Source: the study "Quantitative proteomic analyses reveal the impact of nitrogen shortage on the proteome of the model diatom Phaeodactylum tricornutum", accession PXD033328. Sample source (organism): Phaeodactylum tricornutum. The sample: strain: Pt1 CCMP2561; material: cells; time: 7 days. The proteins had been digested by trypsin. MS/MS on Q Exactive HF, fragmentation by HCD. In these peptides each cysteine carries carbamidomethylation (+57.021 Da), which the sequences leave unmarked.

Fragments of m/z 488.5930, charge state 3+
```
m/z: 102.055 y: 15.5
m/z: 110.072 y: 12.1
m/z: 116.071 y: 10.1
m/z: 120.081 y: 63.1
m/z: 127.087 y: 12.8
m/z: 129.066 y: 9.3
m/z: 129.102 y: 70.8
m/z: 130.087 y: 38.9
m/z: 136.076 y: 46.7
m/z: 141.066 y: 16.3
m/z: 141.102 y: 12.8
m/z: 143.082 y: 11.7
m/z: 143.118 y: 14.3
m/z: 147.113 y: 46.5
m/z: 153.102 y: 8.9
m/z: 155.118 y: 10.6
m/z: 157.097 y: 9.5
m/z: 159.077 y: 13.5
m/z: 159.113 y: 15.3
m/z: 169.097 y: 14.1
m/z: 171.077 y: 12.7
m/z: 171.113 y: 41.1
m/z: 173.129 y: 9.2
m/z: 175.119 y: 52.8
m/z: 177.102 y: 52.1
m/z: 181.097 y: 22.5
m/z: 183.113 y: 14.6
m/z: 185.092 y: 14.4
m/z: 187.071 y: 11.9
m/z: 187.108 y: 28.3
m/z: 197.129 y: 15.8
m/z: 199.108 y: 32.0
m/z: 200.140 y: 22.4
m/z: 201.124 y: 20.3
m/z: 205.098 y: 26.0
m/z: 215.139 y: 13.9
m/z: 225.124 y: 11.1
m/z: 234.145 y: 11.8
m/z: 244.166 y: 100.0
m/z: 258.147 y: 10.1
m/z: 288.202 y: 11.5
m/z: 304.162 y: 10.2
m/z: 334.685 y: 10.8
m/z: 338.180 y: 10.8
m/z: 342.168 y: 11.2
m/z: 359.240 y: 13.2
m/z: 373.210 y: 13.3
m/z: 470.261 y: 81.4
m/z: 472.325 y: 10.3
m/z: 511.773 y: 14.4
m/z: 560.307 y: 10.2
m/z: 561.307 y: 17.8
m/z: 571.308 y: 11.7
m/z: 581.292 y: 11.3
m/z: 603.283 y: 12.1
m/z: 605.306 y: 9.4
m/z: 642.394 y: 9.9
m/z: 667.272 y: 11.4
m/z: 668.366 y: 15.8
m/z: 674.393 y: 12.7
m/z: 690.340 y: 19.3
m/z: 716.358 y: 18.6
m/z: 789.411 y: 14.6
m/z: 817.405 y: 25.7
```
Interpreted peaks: 147.113: y1 +K, 234.145: y2 +S, 511.773: y9²⁺, 561.307: y10²⁺ +V, 129.102: y1-H2O, 130.087: y1-NH3, 200.140: a2, 102.055: immonium E
Assignment: NLDVSTTKEEISK (fairly high)
Chemical formula: C61H106N16O25 | Calculated mass: 1462.7515 Da | Error: +3.9 ppm | Share of listed intensity explained: 17% | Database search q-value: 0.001 | Protein match: RRM domain-containing protein (PHATRDRAFT_42754, B7FPE9) | Organism: Phaeodactylum tricornutum | Observed mass: 1462.757 Da | Order not shown by the fragments: N1-D3, S5-I11
Looks chimeric with: GFTPTPPEK (2+, m/z 487.25): 205.098: b2, 373.210: y3, 470.261: y4, 571.308: y5, 668.366: y6